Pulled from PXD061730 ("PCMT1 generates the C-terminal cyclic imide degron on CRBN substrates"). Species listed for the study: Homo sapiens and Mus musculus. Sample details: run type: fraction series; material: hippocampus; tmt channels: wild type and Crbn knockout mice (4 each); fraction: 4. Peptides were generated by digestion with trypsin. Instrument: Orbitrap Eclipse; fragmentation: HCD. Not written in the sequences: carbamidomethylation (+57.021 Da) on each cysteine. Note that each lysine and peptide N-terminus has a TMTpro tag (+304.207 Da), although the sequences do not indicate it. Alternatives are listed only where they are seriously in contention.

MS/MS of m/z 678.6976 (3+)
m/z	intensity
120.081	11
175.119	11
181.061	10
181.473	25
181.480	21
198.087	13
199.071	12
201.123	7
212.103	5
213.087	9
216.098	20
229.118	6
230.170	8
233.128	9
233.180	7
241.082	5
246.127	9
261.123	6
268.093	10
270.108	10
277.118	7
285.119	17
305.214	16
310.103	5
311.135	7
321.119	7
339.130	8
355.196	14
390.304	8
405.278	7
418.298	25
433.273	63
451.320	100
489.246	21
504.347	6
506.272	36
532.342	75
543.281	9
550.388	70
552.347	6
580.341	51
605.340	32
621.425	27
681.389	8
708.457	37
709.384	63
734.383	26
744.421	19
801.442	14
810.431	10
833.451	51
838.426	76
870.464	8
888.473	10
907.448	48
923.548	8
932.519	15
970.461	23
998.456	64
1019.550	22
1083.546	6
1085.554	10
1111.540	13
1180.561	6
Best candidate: QFEECISQSAVK - secure, 99%
PTMs: only the fixed ones
Chemical formula: C76[13C]14H146N18[15N]4O28S
Cleavages seen: 10 of 11
Measured neutral mass: 2033.071 Da
Annotated peaks: 451.32 (y(1)); 838.43 (b(4)); 550.39 (y(2)); 998.46 (b(5)); 433.27 (b(1)); 709.38 (b(3)); 580.34 (b(2)); 708.46 (y(4)); 621.43 (y(3)); 970.46 (a(5)); 216.10 (SQ internal); 305.21 (whole tag); 1111.54 (b(6)); 198.09 (SQ-H2O internal); 120.08 (immonium F); 810.43 (a(4)); 681.39 (a(3)); 923.55 (y(6)); 277.12 (FE internal); 201.12 (IS internal); 405.28 (a(1)); 1083.55 (a(6)); 552.35 (a(2)); 1180.56 (b(7)-H2O)